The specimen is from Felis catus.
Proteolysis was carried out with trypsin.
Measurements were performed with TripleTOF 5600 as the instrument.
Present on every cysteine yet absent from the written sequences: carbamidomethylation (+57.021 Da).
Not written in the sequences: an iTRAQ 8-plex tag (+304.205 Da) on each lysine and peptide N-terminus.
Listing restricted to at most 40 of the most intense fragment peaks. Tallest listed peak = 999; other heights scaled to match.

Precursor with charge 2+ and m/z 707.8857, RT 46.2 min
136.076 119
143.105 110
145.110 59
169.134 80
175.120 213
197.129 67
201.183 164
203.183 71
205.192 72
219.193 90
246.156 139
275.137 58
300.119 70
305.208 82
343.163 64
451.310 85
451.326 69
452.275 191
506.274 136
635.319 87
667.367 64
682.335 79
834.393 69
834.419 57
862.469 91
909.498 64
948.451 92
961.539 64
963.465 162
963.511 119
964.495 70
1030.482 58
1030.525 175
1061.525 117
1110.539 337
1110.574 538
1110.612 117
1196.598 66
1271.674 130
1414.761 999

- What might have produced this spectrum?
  {"FSQIESMLR": "99%"}

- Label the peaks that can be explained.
  * 175.120 = y1
* 452.275 = b1
* 506.274 = y4
* 635.319 = y5
* 667.367 = b3
* 909.498 = b5
* 963.511 = y8
* 1110.539 = b7-NH3
* 1414.761 = p

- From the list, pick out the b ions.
  b1, b3 and b5.

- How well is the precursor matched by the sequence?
  With a calculated m/z of 707.8869, the error comes to -1.7 ppm.